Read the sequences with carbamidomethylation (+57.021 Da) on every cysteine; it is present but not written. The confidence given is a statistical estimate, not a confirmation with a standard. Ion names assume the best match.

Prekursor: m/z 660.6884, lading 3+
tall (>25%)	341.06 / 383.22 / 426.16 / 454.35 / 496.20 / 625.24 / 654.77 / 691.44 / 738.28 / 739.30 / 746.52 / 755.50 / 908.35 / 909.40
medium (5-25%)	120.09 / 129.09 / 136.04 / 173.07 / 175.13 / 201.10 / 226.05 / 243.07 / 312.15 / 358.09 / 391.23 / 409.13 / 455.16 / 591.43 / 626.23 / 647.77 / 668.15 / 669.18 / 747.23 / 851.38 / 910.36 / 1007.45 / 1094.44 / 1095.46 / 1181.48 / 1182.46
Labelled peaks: y1 (175.13), y2 (312.15), y3 (383.22), y4 (496.20), y5 (625.24), y6 (738.28), y7 (851.38), y7 2+ (426.16), y8 (908.35), y9 (1007.45), y10 (1094.44), y11 (1181.48), y11 2+ (591.43), y12 2+ (647.77), y13 2+ (691.44), y14 2+ (755.50), b2 (243.07), b3 (358.09), y14-H2O 2+ (746.52), b2-NH3 (226.05), b3-NH3 (341.06), b6-H2O (668.15), p-H2O 3+ (654.77), y5 isotope (626.23), y6 isotope (739.30), y8 isotope (909.40), y10 isotope (1095.46), y11 isotope (1182.46)
Suggested sequence: QNDIQSLSSVGLLELAHR
Assignment confidence: very strong, 99%
Chemical formula: C84H142N26O29 | Calculated monoisotopic mass: 1979.0436 Da | Error: -0.1 ppm | Backbone bonds with an ion: 16 of 17 | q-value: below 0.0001 | Residues whose order the peaks leave open: Q1-N2

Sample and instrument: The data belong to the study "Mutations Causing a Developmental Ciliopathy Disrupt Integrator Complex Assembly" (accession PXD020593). Organisms in this study: Drosophila melanogaster and Homo sapiens. The study identifies INTS13 germline variants in families with an oral-facial-digital ciliopathy and tests how they affect Integrator complex assembly. These runs are affinity pull-downs from nuclear extracts of S2 cells expressing tagged wild-type INTS13, the two patient-derived INTS13 variants, or INTS15, compared with control pull-downs, to identify co-purifying Integrator subunits. The sample: strain: S2. Proteins were cut into peptides with trypsin. Measured on Orbitrap Fusion. Fragments were measured at unit resolution, so match them within 0.5 m/z.